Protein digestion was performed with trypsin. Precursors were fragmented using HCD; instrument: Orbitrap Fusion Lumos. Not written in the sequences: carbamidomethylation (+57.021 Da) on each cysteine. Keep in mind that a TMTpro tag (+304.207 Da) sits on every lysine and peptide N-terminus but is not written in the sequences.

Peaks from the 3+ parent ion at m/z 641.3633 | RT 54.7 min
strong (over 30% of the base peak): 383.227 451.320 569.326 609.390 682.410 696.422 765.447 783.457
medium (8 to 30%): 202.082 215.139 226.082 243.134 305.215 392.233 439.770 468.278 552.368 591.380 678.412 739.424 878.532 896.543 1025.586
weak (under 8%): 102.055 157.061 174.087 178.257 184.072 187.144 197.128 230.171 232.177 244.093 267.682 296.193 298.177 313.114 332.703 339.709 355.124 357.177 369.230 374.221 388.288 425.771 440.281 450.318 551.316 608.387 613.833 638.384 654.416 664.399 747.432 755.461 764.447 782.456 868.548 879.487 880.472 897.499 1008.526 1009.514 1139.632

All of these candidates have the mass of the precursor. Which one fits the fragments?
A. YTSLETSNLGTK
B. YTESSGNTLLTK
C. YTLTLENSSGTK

Candidate C, YTLTLENSSGTK. Matched b and y ions stand at 5 for A, 4 for B and 13 for C.

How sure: 0.99
Peak annotations: 102.055 -> imm E; 174.087 -> int NS-CO; 184.072 -> int NS-H2O; 187.144 -> int TL-CO; 197.128 -> int TL-H2O; 202.082 -> int NS; 215.139 -> int TL; 226.082 -> int EN-H2O; 243.134 -> int LE; 244.093 -> int EN; 267.682 -> y2-H2O++; 296.193 -> y3-H2O++; 305.215 -> whole tag; 339.709 -> y4-H2O++; 357.177 -> int LEN; 383.227 -> y5-H2O++; 392.233 -> y5++; 440.281 -> a1; 451.320 -> y1; 468.278 -> b1; 551.316 -> b2-H2O; 552.368 -> y2; 569.326 -> b2; 591.380 -> y3-H2O; 609.390 -> y3; 654.416 -> a3; 664.399 -> b3-H2O; 678.412 -> y4-H2O; 682.410 -> b3; 696.422 -> y4; 755.461 -> a4; 765.447 -> b4-H2O; 783.457 -> b4; 868.548 -> a5; 878.532 -> b5-H2O; 879.487 -> y6-H2O; 880.472 -> y6-NH3; 896.543 -> b5; 897.499 -> y6; 1008.526 -> y7-H2O; 1009.514 -> y7-NH3; 1025.586 -> b6; 1139.632 -> b7